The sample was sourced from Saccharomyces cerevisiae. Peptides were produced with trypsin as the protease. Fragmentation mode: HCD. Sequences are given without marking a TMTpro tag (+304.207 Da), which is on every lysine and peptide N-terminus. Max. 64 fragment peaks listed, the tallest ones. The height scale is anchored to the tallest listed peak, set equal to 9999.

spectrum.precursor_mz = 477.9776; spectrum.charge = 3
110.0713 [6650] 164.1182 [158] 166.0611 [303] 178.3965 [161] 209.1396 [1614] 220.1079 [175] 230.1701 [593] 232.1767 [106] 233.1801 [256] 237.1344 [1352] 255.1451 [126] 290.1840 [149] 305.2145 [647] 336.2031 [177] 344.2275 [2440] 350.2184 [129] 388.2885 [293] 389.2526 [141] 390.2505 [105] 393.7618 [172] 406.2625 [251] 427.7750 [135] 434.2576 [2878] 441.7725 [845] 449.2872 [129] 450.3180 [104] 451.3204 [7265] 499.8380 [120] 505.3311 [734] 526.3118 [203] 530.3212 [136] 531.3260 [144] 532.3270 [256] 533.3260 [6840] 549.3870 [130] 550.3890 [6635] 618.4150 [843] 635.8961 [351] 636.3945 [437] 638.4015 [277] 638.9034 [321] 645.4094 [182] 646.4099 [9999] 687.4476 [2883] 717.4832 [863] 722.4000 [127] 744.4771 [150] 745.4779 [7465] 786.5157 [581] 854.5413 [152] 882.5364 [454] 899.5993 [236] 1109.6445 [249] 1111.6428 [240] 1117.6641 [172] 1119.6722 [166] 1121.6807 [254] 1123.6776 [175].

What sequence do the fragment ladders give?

With m/z 477.9776 and charge 3+, the precursor has a neutral mass of 1430.911 Da.

Beginning at water plus a proton (19.018), read the y ions from the C-terminus:
y1 451.3204: +432.3026 = K(+304.21)
y2 550.3890: +99.0686 = V
y3 687.4476: +137.0586 = H
y4 786.5157: +99.0681 = V
y5 899.5993: +113.0836 = L/I
What remains between the final y ion and the whole peptide (MH+)? 532.32 = perhaps D + L/I, or E + V, or M + P, after taking off the terminal +304.21 (order unknown)

Reading from the N-terminal end, the b series starts at a proton (1.007):
b1 434.2576: +433.2503 = E with the terminal +304.21
b2 533.3260: +99.0684 = V
b3 646.4099: +113.0839 = L/I
b4 745.4779: +99.0680 = V
b5 882.5364: +137.0585 = H
Subtracting water and the last b ion from MH+: 531.37 = perhaps K(+304.21) + V (order unknown)

The spectrum matches EVLVHVK, whose calculated mass is 1430.911 Da. Caveat: nothing in these steps tells L from I.

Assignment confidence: secure, 99%
Assigned peaks:
110.07: imm H
209.14: int VH-CO
237.13: int VH
305.21: tag ion
336.20: int VHV
344.23: y3(2+)
350.22: int LVH
393.76: y4(2+)
406.26: a1
434.26: b1
441.77: b5(2+)
449.29: int VLVH
451.32: y1
499.84: y6(2+)
505.33: a2
533.33: b2
550.39: y2
618.42: a3
646.41: b3
687.45: y3
717.48: a4
745.48: b4
786.52: y4
854.54: a5
882.54: b5
899.60: y5